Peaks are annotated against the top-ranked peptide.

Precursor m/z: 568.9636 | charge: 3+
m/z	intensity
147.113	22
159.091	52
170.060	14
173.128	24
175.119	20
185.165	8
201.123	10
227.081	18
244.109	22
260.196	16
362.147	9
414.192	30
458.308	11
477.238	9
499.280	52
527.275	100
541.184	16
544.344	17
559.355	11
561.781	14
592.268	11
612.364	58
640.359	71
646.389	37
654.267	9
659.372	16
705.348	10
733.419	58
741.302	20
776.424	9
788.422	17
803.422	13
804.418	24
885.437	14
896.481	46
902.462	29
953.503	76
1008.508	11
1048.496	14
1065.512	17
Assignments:
y1 +K 147.113
y2 +I 260.196
y5 +NGI 544.344
y6 +D 659.372
y8 +NE 902.462
y9 +Y 1065.512
b4 414.192
b5 +I 527.275
b6 +I 640.359
b7 +Y 803.422
y8-NH3 885.437
y9-NH3 1048.496
a5 499.280
a6 612.364
Call: RGPCIIYNEDNGIIK
Chance of being right: 0.99
Mods: none
Molecular formula: C74H121N21O23S
Explained intensity: 45%
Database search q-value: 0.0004
Neutral mass: 1703.869 Da
Stretches of unproven order: R1-C4, N8-E9, N11-I13

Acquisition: This sample is of Rattus norvegicus origin. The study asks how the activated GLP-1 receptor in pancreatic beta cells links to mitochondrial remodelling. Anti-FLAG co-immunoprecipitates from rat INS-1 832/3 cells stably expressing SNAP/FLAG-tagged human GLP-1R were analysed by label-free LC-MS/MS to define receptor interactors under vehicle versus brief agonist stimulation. Proteins were subjected to digestion with trypsin. The instrument in this experiment was Q Exactive; ions were fragmented by HCD.